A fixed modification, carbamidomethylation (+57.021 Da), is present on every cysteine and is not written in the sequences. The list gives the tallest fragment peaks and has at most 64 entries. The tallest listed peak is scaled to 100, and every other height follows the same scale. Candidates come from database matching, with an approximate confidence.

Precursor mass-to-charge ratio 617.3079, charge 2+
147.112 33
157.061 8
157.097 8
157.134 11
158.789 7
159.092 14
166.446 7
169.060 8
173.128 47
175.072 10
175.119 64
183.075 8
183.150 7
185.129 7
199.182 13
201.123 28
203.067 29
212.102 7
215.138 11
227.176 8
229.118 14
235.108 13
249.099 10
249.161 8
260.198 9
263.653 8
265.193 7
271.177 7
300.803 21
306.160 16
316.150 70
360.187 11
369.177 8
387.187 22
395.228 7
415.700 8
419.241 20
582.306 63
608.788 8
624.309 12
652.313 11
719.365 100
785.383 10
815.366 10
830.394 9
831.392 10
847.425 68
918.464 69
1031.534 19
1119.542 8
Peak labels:
ion	m/z
y1	175.119
y2	306.160
y3	419.241
y4	582.306
y5	719.365
y5++	360.187
y6	847.425
y7	918.464
y8	1031.534
b2	203.067
b3	316.150
b4	387.187
b7	815.366
y6-NH3	830.394
y6-NH3++	415.700
b4-H2O	369.177
a2	175.072
p-NH3++	608.788
internal LA-CO	157.134
internal LA	185.129
internal DL-CO	201.123
internal DL	229.118
y6-NH3 isotope	831.392
Best match: SDLAQHYLMR (confident, 99%)
Modifications: none
Chemical formula: C53H84N16O16S
Calculated monoisotopic mass: 1232.5972 Da
Precursor mass error: +3.3 ppm
Share of listed intensity explained: 68%
Backbone bonds with an ion: 8 of 9
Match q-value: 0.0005
From protein: T-complex protein 1 subunit gamma (Cct3, Q6P502)
Organism: Rattus norvegicus
Measured neutral mass: 1232.601 Da
Peptide ends: one end was not made by the enzyme

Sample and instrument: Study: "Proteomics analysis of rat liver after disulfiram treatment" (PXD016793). Sample origin: Rattus norvegicus. Peptides were produced with trypsin as the protease. The fragmentation method was HCD, and the measurements were made on Q Exactive.